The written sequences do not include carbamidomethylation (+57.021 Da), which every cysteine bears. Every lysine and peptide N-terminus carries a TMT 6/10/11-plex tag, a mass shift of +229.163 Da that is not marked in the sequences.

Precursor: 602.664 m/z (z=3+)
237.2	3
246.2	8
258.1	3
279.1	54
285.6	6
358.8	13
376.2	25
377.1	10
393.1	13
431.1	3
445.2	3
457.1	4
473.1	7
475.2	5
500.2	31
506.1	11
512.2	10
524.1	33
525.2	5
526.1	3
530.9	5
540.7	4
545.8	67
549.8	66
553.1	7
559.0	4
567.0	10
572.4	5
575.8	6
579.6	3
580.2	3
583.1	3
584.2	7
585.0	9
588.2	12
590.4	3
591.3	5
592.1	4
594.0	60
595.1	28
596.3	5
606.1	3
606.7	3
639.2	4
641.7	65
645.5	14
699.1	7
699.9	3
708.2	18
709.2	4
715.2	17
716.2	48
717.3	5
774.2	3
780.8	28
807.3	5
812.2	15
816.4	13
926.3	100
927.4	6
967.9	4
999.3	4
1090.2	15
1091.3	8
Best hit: SGTLQPDAVLAFMAR [secure]
PTMs: only the fixed ones
Intensity explained: 49%
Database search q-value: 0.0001
Protein match: F-box and leucine-rich repeat protein 18 (Fbxl18, E9PYR1)
Residues: 678-692
Species: Mus musculus
Measured neutral mass: 1804.970 Da
Matched peaks:
237.2	3 [unknown]
246.2	8 [unknown]
258.1	3 [unknown]
279.1	54 [unknown]
285.6	6 [unknown]
358.8	13 [unknown]
376.2	25 [unknown]
377.1	10 [unknown]
393.1	13 [unknown]
431.1	3 [unknown]
445.2	3 [unknown]
457.1	4 [b3-H2O]
473.1	7 [unknown]
475.2	5 [b3]
500.2	31 [b8^2+]
506.1	11 [y4-H2O]
512.2	10 [unknown]
524.1	33 [y4]
525.2	5 [y4 iso1]
526.1	3 [unknown]
530.9	5 [unknown]
540.7	4 [unknown]
545.8	67 [y10^2+]
549.8	66 [b9^2+]
553.1	7 [unknown]
559.0	4 [unknown]
567.0	10 [unknown]
572.4	5 [unknown]
575.8	6 [unknown]
579.6	3 [unknown]
580.2	3 [unknown]
583.1	3 [unknown]
584.2	7 [unknown]
585.0	9 [unknown]
588.2	12 [b4]
590.4	3 [unknown]
591.3	5 [unknown]
592.1	4 [unknown]
594.0	60 [unknown]
595.1	28 [y5]
596.3	5 [unknown]
606.1	3 [unknown]
606.7	3 [unknown]
639.2	4 [unknown]
641.7	65 [b11^2+]
645.5	14 [unknown]
699.1	7 [unknown]
699.9	3 [unknown]
708.2	18 [y6]
709.2	4 [y6 iso1]
715.2	17 [b12^2+]
716.2	48 [b5]
717.3	5 [b5 iso1]
774.2	3 [unknown]
780.8	28 [b13^2+]
807.3	5 [y7]
812.2	15 [unknown]
816.4	13 [b14^2+]
926.3	100 [unknown]
927.4	6 [unknown]
967.9	4 [unknown]
999.3	4 [b8]
1090.2	15 [unknown]
1091.3	8 [unknown]

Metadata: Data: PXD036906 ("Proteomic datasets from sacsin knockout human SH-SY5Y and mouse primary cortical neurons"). The sample under study is from Mus musculus. Enzyme: trypsin. Fragmentation type: CID. Expect fragment mass errors of up to 0.5 m/z.